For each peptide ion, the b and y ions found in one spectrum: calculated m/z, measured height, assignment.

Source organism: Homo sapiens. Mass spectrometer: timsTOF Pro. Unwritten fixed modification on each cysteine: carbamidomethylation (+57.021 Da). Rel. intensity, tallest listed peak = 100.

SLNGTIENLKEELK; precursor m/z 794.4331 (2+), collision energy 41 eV
1. 518.282 -> 46 <y4>
2. 646.377 -> 91 <y5>
3. 715.362 -> 63 <b7>
4. 759.461 -> 89 <y6>
5. 873.504 -> 39 <y7>
6. 942.489 -> 43 <b9>
7. 1002.547 -> 100 <y8>
8. 1115.631 -> 43 <y9>
9. 1199.627 -> 36 <b11>
10. 1216.678 -> 41 <y10>
11. 1273.700 -> 68 <y11>

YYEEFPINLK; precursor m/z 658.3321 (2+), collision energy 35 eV
1. 327.134 -> 27 <b2>
2. 374.240 -> 50 <y3>
3. 456.177 -> 27 <b3>
4. 487.324 -> 34 <y4>
5. 584.377 -> 100 <y5>
6. 585.219 -> 10 <b4>
7. 731.445 -> 31 <y6>
8. 732.288 -> 14 <b5>
9. 860.488 -> 41 <y7>
10. 989.530 -> 96 <y8>
11. 1152.594 -> 11 <y9>

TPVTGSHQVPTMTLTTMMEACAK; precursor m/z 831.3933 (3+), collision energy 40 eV
1. 543.277 -> 56 <b6>
2. 578.260 -> 42 <y5>
3. 618.806 -> 98 <b12^2>
4. 669.330 -> 53 <b13^2>
5. 709.301 -> 100 <y6>
6. 840.341 -> 8 <y7>
7. 892.440 -> 16 <b17^2>
8. 907.463 -> 58 <b9>
9. 941.389 -> 55 <y8>
10. 1042.437 -> 69 <y9>
11. 1105.564 -> 70 <b11>

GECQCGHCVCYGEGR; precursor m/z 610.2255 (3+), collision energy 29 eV
1. 347.102 -> 90 <b3>
2. 361.183 -> 46 <y3>
3. 418.204 -> 100 <y4>
4. 495.155 -> 55 <b8^2>
5. 581.268 -> 68 <y5>
6. 597.743 -> 92 <y10^2>
7. 677.758 -> 62 <y11^2>
8. 734.747 -> 54 <b12^2>
9. 741.298 -> 73 <y6>
10. 741.787 -> 73 <y12^2>
11. 821.803 -> 73 <y13^2>
12. 840.367 -> 32 <y7>
13. 989.302 -> 55 <b8>
14. 1000.398 -> 27 <y8>
15. 1137.456 -> 13 <y9>
16. 1194.478 -> 6 <y10>

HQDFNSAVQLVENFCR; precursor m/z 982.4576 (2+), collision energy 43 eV
1. 266.125 -> 52 <b2>
2. 528.220 -> 51 <b4>
3. 596.261 -> 80 <y4>
4. 642.263 -> 20 <b5>
5. 729.295 -> 100 <b6>
6. 800.332 -> 68 <b7>
7. 824.372 -> 28 <y6>
8. 899.401 -> 68 <b8>
9. 937.456 -> 47 <y7>
10. 1027.459 -> 48 <b9>
11. 1065.515 -> 53 <y8>
12. 1140.543 -> 42 <b10>
13. 1368.654 -> 65 <b12>
14. 1436.695 -> 43 <y12>
15. 1583.763 -> 6 <y13>
16. 1698.790 -> 54 <y14>

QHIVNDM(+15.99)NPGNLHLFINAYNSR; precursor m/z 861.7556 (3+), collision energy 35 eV
1. 478.277 -> 100 <b4>
2. 724.337 -> 62 <y6>
3. 759.894 -> 98 <y13^2>
4. 800.388 -> 54 <b14^2>
5. 808.421 -> 84 <y14^2>
6. 837.421 -> 63 <y7>
7. 865.442 -> 61 <y15^2>
8. 968.425 -> 63 <b8>
9. 984.490 -> 49 <y8>
10. 1053.495 -> 75 <y18^2>
11. 1097.574 -> 33 <y9>